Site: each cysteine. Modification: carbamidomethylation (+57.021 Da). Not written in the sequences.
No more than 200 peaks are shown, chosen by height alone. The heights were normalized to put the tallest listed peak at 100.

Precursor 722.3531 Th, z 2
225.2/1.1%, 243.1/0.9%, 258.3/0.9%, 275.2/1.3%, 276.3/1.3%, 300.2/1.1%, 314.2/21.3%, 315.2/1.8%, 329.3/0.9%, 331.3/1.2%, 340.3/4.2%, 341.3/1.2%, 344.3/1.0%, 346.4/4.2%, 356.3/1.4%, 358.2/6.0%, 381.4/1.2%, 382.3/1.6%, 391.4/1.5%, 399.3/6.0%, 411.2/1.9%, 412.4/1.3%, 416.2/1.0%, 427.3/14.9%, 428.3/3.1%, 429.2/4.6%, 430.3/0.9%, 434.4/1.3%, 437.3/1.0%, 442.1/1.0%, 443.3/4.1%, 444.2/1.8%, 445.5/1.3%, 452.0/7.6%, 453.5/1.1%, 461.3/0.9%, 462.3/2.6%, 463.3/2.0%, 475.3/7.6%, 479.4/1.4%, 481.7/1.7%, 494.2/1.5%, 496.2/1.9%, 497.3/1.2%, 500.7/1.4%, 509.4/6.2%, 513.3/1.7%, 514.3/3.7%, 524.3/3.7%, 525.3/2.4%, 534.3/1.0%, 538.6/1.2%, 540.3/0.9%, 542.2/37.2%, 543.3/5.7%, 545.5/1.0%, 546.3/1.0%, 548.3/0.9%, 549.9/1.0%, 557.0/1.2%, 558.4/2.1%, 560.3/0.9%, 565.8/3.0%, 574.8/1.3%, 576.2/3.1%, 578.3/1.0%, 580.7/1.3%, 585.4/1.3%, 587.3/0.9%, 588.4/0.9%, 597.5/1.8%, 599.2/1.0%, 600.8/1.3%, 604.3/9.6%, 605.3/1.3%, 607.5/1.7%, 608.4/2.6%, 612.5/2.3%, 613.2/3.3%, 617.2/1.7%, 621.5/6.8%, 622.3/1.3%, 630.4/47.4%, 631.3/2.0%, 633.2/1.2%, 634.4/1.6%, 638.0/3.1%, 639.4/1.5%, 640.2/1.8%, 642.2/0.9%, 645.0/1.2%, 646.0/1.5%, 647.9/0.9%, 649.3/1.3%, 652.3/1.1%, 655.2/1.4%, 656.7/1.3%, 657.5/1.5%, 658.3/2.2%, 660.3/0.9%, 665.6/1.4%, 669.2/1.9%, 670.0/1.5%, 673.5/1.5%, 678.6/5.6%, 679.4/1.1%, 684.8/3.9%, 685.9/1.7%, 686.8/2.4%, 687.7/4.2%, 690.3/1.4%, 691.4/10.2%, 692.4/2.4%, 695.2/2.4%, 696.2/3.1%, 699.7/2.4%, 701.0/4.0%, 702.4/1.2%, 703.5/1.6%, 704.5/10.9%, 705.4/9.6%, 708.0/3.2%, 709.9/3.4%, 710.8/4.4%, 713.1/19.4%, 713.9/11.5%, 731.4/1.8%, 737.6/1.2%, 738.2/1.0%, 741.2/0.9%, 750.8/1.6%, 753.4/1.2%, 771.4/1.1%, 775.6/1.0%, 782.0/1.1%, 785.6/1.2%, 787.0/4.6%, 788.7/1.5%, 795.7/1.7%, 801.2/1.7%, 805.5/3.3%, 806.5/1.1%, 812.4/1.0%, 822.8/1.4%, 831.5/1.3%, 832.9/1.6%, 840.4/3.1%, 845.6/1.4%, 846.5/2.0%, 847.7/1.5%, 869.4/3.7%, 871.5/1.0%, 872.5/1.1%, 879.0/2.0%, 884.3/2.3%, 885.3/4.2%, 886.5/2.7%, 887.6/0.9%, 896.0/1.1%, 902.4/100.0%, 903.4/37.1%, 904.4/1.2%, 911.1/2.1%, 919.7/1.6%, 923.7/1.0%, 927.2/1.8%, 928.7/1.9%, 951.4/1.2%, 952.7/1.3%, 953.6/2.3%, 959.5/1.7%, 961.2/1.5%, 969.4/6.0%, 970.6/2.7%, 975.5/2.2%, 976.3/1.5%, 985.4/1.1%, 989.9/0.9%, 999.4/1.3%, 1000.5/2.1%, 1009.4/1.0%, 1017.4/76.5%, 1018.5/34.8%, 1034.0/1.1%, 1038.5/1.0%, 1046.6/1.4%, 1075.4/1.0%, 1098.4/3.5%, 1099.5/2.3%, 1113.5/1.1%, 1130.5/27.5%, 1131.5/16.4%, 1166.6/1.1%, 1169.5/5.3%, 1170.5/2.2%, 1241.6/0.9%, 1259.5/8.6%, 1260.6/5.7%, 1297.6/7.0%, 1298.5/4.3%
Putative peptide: ALEIDPNSEEAQK
Confidence: 99%
Elemental formula: C60H98N16O25 | Calculated mass: 1442.6889 Da | Intensity explained: 62% | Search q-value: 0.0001 | Order not fixed by the main ion series: A1-L2
Peak labels: 314.2 -> b3, 399.3 -> a4, 427.3 -> b4, 428.3 -> b4 13C, 475.3 -> y4, 514.3 -> a5, 524.3 -> b5-H2O, 542.2 -> b5, 543.3 -> b5 13C, 565.8 -> y10²⁺, 604.3 -> y5, 605.3 -> y5 13C, 630.4 -> y11²⁺, 691.4 -> y6, 692.4 -> y6 13C, 713.1 -> p-H2O²⁺, 805.5 -> y7, 806.5 -> y7 13C, 840.4 -> b8, 902.4 -> y8, 903.4 -> y8 13C, 969.4 -> b9, 1000.5 -> y9-NH3, 1017.4 -> y9, 1018.5 -> y9 13C, 1098.4 -> b10, 1099.5 -> b10 13C, 1130.5 -> y10, 1131.5 -> y10 13C, 1169.5 -> b11, 1170.5 -> b11 13C, 1259.5 -> y11, 1260.6 -> y11 13C, 1297.6 -> b12, 1298.5 -> b12 13C

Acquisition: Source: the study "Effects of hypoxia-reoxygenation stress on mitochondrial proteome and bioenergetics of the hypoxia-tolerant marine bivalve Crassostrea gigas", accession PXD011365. The sample was sourced from Magallana gigas. The sample: material: gill mitochondria; extract: phosphoprotein-enriched mitochondrial proteins. Cleaved with trypsin. The peptide ions were fragmented by CID. Fragment tolerance: 0.5 m/z.